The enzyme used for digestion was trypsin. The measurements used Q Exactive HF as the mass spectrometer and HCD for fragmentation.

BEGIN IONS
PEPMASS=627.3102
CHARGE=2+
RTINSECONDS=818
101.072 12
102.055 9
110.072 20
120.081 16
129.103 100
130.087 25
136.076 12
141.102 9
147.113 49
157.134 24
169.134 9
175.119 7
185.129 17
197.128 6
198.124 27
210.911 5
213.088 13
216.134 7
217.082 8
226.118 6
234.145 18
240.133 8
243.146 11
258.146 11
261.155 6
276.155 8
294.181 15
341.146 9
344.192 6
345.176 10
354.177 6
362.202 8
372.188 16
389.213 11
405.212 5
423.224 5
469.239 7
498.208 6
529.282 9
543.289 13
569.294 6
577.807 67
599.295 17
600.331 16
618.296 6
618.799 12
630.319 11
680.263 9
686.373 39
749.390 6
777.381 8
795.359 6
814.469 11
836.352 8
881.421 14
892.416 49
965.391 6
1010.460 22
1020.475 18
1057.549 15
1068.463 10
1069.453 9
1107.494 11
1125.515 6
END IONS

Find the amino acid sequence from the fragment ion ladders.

Precursor (2+) at m/z 627.3102: neutral mass 1252.606 Da.

y ladder, read from the C-terminal end, beginning with water plus a proton (19.018):
y1 147.113: +128.095 = K
y2 234.145: +87.032 = S
y3 362.202: +128.057 = Q
y? 881.421: +519.219 = a gap, left open
y? 1010.460: +129.039 = E
The last y ion falls 243.15 short of MH+, which corresponds to a mass that would fit R + S

We read the b series from the N-terminus, starting from a proton (1.007):
b? 543.289: +542.282 = a gap, left open
b? 630.319: +87.030 = S
b? 777.381: +147.062 = F
b? 892.416: +115.035 = D
b? 1020.475: +128.059 = Q
b? 1107.494: +87.019 = S
Between the last b ion and the whole peptide (MH+ - H2O): 128.11 = K

Joining the ladders at b 543.289 and y 881.421: 170.09 = a mass that would fit A + V, or G + L/I

Reading, N- to C-terminus: [243.15]E[170.09]SFDQSK (unresolved stretches are given as masses).

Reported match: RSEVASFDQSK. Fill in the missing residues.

RS weighs 243.133, for the gap of 243.15.
VA weighs 170.106, for the gap of 170.09.
Calculated mass 1252.605 Da; observed 1252.606 Da.

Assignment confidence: 0.99
What each peak is: y1 = 147.11, y2 = 234.15, y3 = 362.20, y8 = 881.42, y9 = 1010.46, b5 = 543.29, b6 = 630.32, b7 = 777.38, b8 = 892.42, b9 = 1020.48, b10 = 1107.49, y1-H2O = 129.10, y1-NH3 = 130.09, y2-H2O = 216.13, y3-H2O = 344.19, y3-NH3 = 345.18, a7 = 749.39, precursor-H2O++ = 618.30, precursor-NH3++ = 618.80, int(VAS-H2O) = 240.13, int(VAS) = 258.15, int(VASF) = 405.21, immonium Q = 101.07, immonium E = 102.06, immonium F = 120.08